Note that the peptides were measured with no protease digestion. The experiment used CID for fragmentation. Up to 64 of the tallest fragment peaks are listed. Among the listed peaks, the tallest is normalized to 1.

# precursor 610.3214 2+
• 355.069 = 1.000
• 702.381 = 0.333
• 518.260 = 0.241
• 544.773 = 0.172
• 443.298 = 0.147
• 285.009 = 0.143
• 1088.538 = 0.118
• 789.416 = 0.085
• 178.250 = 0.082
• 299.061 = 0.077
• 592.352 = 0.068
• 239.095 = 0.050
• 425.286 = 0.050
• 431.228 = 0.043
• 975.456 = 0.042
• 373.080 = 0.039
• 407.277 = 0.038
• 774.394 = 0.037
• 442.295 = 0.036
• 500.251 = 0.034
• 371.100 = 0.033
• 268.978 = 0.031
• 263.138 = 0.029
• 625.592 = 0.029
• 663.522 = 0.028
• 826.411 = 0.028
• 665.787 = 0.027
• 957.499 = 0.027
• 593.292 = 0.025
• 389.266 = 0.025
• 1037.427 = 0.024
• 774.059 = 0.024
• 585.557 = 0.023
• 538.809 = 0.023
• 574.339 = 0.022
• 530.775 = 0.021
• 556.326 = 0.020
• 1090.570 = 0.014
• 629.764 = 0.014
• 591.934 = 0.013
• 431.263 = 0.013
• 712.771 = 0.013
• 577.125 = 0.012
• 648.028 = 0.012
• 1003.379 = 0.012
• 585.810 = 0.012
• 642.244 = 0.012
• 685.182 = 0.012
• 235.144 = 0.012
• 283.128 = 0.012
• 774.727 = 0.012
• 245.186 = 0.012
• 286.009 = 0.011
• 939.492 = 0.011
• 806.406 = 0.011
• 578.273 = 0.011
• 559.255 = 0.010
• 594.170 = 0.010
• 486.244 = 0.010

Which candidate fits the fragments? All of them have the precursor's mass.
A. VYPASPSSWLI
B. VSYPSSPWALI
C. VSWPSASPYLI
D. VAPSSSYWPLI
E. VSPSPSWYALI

Best fit: A

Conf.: 0.99
Interpreted peaks:
  235.144 a2
  245.186 y2
  263.138 b2
  431.228 b4
  431.263 y3
  500.251 b5-H2O
  518.260 b5
  702.381 y6
  789.416 y7
  939.492 y9-H2O
  957.499 y9
  975.456 b9
  1088.538 b10